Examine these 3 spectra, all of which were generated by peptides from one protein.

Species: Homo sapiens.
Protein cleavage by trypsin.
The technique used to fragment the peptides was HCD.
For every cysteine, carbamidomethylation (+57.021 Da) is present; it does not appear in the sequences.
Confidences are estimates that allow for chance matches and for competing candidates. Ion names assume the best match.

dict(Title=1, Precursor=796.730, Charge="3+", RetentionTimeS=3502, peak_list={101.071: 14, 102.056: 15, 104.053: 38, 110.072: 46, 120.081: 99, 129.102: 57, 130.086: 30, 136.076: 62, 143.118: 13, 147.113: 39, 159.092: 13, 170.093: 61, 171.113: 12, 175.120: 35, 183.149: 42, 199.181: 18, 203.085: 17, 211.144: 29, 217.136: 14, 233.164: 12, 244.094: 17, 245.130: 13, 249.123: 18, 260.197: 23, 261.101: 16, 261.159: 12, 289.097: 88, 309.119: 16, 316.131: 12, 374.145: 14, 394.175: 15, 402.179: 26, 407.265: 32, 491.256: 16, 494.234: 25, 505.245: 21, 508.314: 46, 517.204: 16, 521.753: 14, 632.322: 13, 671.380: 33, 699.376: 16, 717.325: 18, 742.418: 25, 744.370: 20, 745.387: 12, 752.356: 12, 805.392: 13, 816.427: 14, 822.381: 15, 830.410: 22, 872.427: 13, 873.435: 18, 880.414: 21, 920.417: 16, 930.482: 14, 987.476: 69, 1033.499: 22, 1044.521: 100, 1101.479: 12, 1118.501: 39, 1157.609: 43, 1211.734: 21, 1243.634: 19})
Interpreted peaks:
- 102.06: imm(E)
- 104.05: imm(M)
- 120.08: imm(F)
- 129.10: y(1)-H2O
- 130.09: y(1)-NH3
- 136.08: imm(Y)
- 143.12: internal IG-CO
- 147.11: y(1)
- 171.11: internal IG
- 203.09: internal MA
- 217.14: internal ML-CO
- 233.16: internal FL-CO
- 244.09: internal NE
- 245.13: internal ML
- 249.12: internal TF
- 260.20: y(2)
- 261.10: a(2)
- 261.16: internal FL
- 289.10: b(2)
- 402.18: b(3)
- 407.27: y(3)
- 494.23: b(8)^2
- 508.31: y(4)
- 517.20: b(4)
- 671.38: y(5)
- 742.42: y(6)
- 744.37: b(6)
- 930.48: y(8)
- 987.48: b(8)
- 1044.52: y(10)
- 1101.48: b(9)-NH3
- 1118.50: b(9)
- 1157.61: y(11)
First choice: [+43.0058]-NMLDKVNEMIIGGGMAYTFLK
Assignment confidence: near certain

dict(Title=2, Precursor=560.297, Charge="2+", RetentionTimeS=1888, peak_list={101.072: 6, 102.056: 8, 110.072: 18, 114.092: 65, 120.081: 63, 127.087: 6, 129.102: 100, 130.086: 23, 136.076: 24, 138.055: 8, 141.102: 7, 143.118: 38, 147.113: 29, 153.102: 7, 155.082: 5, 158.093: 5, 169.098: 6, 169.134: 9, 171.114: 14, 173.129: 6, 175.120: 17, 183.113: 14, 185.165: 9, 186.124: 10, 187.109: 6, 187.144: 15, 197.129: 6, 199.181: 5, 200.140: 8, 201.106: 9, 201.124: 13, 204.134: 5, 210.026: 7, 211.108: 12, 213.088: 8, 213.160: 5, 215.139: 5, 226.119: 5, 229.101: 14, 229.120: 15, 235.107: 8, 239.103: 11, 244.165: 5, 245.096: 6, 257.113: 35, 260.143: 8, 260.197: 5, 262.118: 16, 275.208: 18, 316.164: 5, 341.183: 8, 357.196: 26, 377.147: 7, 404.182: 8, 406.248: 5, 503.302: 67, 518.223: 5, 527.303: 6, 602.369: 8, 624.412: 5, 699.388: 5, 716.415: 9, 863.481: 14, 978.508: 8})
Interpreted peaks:
- 114.09: a(1)
- 120.08: imm(F)
- 129.10: y(1)-H2O
- 130.09: y(1)-NH3
- 147.11: y(1)
- 169.13: internal VP-CO
- 197.13: internal VP
- 201.11: internal PM-CO
- 229.10: internal PM
- 229.12: a(2)
- 239.10: b(2)-H2O
- 257.11: b(2)
- 260.14: internal MK
- 262.12: internal FN
- 275.21: y(2)
- 357.20: internal PMK
- 377.15: internal DFN
- 404.18: b(3)
- 406.25: y(3)
- 503.30: y(4)
- 518.22: b(4)
- 602.37: y(5)
- 699.39: y(6)-NH3
- 716.42: y(6)
- 863.48: y(7)
- 978.51: y(8)
First choice: [+42.0106]-VDFNVPMKK
Assignment confidence: near certain

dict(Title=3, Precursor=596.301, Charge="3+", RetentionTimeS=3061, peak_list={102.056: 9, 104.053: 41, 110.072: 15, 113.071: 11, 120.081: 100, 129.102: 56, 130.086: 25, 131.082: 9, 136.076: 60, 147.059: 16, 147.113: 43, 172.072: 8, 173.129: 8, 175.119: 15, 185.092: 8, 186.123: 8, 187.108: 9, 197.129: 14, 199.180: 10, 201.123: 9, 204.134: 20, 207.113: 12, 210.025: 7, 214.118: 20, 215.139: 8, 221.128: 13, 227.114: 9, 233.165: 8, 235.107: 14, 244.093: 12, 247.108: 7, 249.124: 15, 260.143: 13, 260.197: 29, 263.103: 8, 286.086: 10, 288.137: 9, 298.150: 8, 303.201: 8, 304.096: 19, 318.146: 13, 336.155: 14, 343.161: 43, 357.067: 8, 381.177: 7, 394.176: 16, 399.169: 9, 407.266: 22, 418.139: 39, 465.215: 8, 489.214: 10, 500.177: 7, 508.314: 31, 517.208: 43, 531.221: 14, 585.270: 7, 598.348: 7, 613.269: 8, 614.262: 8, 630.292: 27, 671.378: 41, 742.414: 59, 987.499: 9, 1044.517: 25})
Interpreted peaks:
- 102.06: imm(E)
- 104.05: imm(M)
- 120.08: imm(F)
- 129.10: y(1)-H2O
- 130.09: y(1)-NH3
- 136.08: imm(Y)
- 147.11: y(1)
- 172.07: internal GGG
- 204.13: y(3)^2
- 207.11: internal AY-CO
- 221.13: internal TF-CO
- 235.11: internal AY
- 244.09: internal NE
- 249.12: internal TF
- 260.20: y(2)
- 318.15: internal AYT-H2O
- 336.16: internal AYT
- 407.27: y(3)
- 489.21: a(4)
- 500.18: b(4)-NH3
- 508.31: y(4)
- 517.21: b(4)
- 613.27: b(5)-NH3
- 630.29: b(5)
- 671.38: y(5)
- 742.41: y(6)
- 987.50: y(9)
- 1044.52: y(10)
First choice: [+43.0058]-VNEMIIGGGMAYTFLK
Assignment confidence: near certain

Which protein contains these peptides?
Phosphoglycerate kinase 2 (PGK2, P07205).

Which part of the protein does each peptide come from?
VDFNVPMKK (23-31), NMLDKVNEMIIGGGMAYTFLK (226-246), VNEMIIGGGMAYTFLK (231-246).

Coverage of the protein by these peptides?
Coverage 7% (30/417 residues).